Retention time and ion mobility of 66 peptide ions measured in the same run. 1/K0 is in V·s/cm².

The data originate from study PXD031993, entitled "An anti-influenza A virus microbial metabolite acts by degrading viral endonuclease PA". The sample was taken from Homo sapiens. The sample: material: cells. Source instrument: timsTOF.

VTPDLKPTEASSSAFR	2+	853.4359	30.4	1.082
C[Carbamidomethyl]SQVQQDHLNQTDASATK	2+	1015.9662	8.8	1.162
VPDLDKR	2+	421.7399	9.3	0.767
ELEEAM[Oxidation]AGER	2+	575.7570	9.4	0.875
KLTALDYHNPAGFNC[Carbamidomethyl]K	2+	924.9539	30.9	1.129
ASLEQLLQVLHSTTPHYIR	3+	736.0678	78.2	1.009
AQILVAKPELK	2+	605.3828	30.2	0.993
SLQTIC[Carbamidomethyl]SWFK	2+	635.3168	65.0	0.923
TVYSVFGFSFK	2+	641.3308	77.6	0.938
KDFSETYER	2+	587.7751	11.2	0.897
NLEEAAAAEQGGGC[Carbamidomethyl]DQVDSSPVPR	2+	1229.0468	34.6	1.249
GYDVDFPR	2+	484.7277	37.1	0.826
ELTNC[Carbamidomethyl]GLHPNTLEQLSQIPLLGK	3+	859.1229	76.7	0.961
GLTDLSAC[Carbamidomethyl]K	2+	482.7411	23.0	0.825
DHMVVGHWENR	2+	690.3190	18.6	0.992
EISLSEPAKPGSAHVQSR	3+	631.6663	18.4	0.839
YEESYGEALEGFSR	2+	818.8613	49.0	1.057
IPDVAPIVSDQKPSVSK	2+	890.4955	39.1	1.145
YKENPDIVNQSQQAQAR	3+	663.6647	14.6	0.870
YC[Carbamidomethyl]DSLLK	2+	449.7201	24.9	0.842
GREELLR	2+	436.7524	10.5	0.811
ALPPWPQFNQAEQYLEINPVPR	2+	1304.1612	84.1	1.336
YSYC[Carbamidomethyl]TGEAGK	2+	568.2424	10.7	0.885
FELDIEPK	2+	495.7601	48.9	0.829
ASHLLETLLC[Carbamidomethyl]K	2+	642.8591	49.8	0.957
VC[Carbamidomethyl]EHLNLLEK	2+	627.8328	29.9	0.978
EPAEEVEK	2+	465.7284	11.8	0.834
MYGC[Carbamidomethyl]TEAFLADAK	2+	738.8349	47.0	1.035
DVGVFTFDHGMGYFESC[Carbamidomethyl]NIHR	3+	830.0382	65.9	1.064
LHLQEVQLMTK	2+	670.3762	39.9	1.012
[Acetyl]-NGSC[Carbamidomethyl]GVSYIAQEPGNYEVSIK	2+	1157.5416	57.4	1.248
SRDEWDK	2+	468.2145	7.4	0.800
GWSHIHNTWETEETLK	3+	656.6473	31.8	0.877
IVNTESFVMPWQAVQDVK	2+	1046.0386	79.2	1.211
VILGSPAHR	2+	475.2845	12.7	0.854
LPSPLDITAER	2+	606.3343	53.1	0.927
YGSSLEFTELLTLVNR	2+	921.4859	86.8	1.162
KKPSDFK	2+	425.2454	4.1	0.774
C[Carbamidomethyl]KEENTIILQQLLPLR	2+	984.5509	73.9	1.176
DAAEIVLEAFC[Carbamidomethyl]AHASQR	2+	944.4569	75.5	1.207
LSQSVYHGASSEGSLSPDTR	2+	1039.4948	22.4	1.209
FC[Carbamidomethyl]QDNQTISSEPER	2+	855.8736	16.8	1.056
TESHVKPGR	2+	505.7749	1.4	0.857
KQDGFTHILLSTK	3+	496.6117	35.4	0.865
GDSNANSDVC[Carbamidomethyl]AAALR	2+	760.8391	21.1	1.012
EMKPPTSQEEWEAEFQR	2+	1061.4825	45.1	1.202
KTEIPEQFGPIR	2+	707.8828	38.0	0.996
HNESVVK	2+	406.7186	5.0	0.787
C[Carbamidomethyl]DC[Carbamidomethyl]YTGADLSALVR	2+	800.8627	54.2	1.052
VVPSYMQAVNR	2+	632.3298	32.9	0.932
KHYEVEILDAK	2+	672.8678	24.7	0.999
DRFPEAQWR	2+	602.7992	29.9	0.897
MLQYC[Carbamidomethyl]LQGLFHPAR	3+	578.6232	63.0	0.865
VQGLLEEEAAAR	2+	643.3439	32.8	0.957
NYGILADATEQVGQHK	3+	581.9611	41.1	0.880
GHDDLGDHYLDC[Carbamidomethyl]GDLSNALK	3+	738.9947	46.1	0.939
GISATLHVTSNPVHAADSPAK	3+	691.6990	28.8	0.995
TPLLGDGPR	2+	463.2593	26.3	0.817
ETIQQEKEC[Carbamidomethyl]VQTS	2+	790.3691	12.7	1.042
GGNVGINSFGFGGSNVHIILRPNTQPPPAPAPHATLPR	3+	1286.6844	59.3	1.273
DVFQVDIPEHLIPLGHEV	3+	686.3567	81.3	0.868
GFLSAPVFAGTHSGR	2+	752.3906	48.9	1.116
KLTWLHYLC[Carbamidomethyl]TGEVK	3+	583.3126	50.9	0.887
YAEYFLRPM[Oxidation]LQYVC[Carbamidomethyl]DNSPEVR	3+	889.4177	60.7	0.986
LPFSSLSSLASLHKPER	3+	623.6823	54.5	0.896
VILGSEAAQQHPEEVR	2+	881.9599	22.5	1.140